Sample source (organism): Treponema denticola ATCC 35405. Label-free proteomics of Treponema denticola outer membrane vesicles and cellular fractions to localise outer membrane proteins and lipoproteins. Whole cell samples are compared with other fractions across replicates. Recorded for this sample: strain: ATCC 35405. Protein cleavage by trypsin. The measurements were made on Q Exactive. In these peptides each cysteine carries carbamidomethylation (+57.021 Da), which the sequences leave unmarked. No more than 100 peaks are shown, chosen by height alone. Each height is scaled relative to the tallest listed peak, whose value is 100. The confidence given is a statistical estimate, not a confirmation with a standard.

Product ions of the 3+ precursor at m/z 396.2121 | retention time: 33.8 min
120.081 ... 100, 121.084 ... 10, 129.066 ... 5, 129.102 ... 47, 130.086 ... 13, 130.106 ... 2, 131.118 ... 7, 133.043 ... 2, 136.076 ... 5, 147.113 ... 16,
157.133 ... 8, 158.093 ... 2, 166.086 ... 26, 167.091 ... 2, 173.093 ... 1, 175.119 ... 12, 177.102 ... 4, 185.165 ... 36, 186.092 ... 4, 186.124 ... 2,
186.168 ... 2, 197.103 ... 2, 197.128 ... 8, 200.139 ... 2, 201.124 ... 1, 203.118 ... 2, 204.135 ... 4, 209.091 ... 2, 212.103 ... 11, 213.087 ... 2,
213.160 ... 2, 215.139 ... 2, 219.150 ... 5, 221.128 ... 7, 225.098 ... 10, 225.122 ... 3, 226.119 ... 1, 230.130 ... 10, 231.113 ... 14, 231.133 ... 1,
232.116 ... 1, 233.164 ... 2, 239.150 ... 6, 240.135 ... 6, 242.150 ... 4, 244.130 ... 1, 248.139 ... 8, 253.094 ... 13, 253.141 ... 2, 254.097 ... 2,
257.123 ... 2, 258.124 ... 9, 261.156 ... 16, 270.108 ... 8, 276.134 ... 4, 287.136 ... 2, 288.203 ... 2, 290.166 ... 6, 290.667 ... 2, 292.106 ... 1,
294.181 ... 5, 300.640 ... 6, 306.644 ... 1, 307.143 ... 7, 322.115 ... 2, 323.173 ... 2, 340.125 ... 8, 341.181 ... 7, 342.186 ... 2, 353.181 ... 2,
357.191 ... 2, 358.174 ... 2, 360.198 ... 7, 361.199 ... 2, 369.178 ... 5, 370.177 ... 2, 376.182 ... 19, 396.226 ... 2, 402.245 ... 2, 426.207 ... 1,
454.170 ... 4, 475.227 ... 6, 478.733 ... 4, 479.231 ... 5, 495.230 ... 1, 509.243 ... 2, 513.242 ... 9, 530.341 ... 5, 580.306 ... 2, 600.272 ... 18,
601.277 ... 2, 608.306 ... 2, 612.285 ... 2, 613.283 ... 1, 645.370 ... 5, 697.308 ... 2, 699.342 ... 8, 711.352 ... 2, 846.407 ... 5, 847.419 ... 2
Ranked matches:
1. VIQFVSHDGGK, probability 99%
Elemental formula: C53H83N15O16; Error: +0.2 ppm; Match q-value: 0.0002; Source protein: exo-alpha-sialidase (TDE_0471, Q73QH2); Measured neutral mass: 1185.614 Da; Stretches of unproven order: V1-I2
Annotation:
y1 +K	147.113
y2 +G	204.135
y3 +G	261.156
y4 +D	376.182
y5 +H	513.242
y5++	257.123
y6 +S	600.272
y6++	300.640
y7 +V	699.342
y8 +F	846.407
b2 +VI	213.160
y1-H2O	129.102
y1-NH3	130.086
y2-H2O	186.124
y3-NH3	244.130
y4-H2O	358.174
y5-H2O	495.230
y9-H2O++	478.733
y9-NH3++	479.231
a2	185.165
internal SH-CO	197.103
internal SH	225.098
internal IQ	242.150
internal QF-CO	248.139
internal HD	253.094
internal QF	276.134
internal SHD-H2O	322.115
internal SHD	340.125
imm F	120.081
imm F M+1	121.084
y1-H2O M+1	130.106
a2 M+1	186.168
internal HD M+1	254.097
y6 M+1	601.277
Looks chimeric with: TFSEKFQVHDANR (4+), giving y1 175.119, y3 360.198, y4 475.227, y5 612.285, y6 711.352